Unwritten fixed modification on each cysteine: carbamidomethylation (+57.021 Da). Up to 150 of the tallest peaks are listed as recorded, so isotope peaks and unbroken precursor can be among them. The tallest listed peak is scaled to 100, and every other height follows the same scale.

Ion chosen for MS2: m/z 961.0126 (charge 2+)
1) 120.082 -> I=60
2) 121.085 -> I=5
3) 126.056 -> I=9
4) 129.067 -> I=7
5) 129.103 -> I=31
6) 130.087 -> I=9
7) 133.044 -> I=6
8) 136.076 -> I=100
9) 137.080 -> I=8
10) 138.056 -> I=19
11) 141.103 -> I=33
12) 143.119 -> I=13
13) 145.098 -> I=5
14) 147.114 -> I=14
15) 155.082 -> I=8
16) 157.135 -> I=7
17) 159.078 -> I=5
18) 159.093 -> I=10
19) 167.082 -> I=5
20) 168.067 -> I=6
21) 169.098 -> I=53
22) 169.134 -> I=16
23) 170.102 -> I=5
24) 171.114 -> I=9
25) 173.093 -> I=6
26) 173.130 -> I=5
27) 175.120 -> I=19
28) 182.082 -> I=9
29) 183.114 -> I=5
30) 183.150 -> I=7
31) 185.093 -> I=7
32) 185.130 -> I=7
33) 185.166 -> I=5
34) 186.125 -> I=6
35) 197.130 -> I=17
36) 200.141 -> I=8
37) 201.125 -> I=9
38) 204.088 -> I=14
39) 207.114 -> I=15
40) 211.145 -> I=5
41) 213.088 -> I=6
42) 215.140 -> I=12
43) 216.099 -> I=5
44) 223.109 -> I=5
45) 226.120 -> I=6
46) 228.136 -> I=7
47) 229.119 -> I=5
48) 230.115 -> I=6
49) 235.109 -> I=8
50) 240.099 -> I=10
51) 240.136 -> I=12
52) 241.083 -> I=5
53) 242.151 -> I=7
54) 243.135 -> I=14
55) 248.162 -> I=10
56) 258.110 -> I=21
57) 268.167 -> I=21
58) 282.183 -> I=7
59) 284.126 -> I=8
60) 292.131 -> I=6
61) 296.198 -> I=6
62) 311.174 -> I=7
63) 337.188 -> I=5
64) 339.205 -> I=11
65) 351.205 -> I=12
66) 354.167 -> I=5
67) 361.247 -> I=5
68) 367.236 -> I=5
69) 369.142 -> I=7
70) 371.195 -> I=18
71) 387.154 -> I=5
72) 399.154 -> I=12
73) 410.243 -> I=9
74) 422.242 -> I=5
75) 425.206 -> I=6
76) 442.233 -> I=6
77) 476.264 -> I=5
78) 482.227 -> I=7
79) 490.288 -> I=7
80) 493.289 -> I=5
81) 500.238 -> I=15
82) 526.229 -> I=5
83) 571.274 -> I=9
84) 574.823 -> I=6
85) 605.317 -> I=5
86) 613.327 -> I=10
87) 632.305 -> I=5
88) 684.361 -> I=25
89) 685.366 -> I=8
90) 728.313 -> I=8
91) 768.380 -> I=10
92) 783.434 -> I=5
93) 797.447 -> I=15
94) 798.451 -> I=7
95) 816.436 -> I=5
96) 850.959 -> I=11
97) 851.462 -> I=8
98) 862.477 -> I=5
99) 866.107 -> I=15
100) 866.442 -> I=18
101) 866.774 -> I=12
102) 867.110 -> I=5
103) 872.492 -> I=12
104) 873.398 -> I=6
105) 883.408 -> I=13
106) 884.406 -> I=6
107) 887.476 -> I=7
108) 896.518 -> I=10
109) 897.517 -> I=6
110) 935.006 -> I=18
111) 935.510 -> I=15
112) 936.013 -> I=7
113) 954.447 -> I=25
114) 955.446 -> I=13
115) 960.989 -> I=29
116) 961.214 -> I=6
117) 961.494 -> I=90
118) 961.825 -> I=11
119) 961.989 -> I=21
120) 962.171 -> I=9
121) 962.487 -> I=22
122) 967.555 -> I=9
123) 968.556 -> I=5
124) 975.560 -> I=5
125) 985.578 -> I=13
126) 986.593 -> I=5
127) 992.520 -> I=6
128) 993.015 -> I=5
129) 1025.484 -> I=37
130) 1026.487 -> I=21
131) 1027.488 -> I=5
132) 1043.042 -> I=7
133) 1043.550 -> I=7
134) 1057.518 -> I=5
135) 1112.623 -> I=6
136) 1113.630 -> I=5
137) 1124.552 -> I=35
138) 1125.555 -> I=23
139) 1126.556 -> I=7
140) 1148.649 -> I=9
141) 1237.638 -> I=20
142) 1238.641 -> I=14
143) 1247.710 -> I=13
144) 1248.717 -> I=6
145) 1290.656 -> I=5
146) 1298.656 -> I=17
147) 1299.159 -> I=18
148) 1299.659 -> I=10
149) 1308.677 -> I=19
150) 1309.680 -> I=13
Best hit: IEQELAIVAADYDEITK
Certainty: secure
Modified residues: none; Elemental formula: C85H137N19O31; Error: +19.7 ppm; Backbone bonds with an ion: 15 of 16; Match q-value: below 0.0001
Ion assignments: 136.076 -> imm. Y | 1025.484 -> y9+ | 1124.552 -> y10+ | 129.103 -> y1-H2O+ | 954.447 -> y8+ | 684.361 -> b6+ | 1125.555 -> y10+ 13C | 258.110 -> int AAD | 1026.487 -> y9+ 13C | 1237.638 -> y11+ | 1308.677 -> y12+ | 371.195 -> b3+ | 797.447 -> b7+ | 500.238 -> b4+ | 147.114 -> y1+ | 1238.641 -> y11+ 13C | 243.135 -> b2+ | 955.446 -> y8+ 13C | 1309.680 -> y12+ 13C | 883.408 -> y7+ | 215.140 -> a2+ | 896.518 -> b8+ | 613.327 -> b5+ | 768.380 -> y6+ | 248.162 -> y2+ | 130.087 -> y1-NH3+ | 967.555 -> b9+ | 137.080 -> imm. Y 13C | 685.366 -> b6+ 13C | 369.142 -> int EQE-H2O | 798.451 -> b7+ 13C | 490.288 -> y4+ | 242.151 -> int VAA | 1126.556 -> y10+ 13C2 | 482.227 -> b4-H2O+ | 884.406 -> y7+ 13C | 442.233 -> int QELA | 897.517 -> b8+ 13C | 605.317 -> y5+ | 354.167 -> b3-NH3+ | 1290.656 -> y12-H2O+ | 968.556 -> b9+ 13C | 1027.488 -> y9+ 13C2 | 387.154 -> int EQE | 361.247 -> y3+

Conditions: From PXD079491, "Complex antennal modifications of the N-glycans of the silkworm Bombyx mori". In terms of species, the sample is from Bombyx mori. Proteins were digested with trypsin. Acquired on Q Exactive HF with HCD.